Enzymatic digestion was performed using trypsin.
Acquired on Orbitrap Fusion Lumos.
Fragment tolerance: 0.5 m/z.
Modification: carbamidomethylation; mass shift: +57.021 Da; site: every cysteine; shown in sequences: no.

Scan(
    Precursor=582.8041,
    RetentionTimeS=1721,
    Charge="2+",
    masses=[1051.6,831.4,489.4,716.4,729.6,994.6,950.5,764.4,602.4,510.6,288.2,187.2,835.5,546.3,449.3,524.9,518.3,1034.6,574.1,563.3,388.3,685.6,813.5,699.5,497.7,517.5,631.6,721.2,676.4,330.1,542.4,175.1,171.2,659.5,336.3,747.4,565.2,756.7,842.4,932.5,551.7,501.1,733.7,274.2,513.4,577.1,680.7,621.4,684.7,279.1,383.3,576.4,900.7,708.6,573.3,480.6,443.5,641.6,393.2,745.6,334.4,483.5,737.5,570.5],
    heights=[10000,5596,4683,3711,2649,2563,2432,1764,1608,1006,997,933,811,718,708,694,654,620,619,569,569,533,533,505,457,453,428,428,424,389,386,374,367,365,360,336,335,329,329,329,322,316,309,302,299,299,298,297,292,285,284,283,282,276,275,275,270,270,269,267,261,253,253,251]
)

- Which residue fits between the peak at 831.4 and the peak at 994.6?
  Delta = 163.2; match: tyrosine (Y) (residue mass 163.1).

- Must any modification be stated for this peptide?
  Nope.

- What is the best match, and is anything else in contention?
  IGYDNITNVR (99%)

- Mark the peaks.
  1051.6 y9, 831.4 y7, 489.4 y4, 716.4 y6, 994.6 y8, 602.4 y5, 546.3 b5-NH3, 449.3 b4, 1034.6 y9-NH3, 563.3 b5, 388.3 y3, 813.5 y7-H2O, 699.5 y6-NH3, 497.7 y8(2+), 676.4 b6, 175.1 y1, 171.2 b2, 274.2 y2, 334.4 b3

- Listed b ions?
  b2, b3, b4, b5 and b6.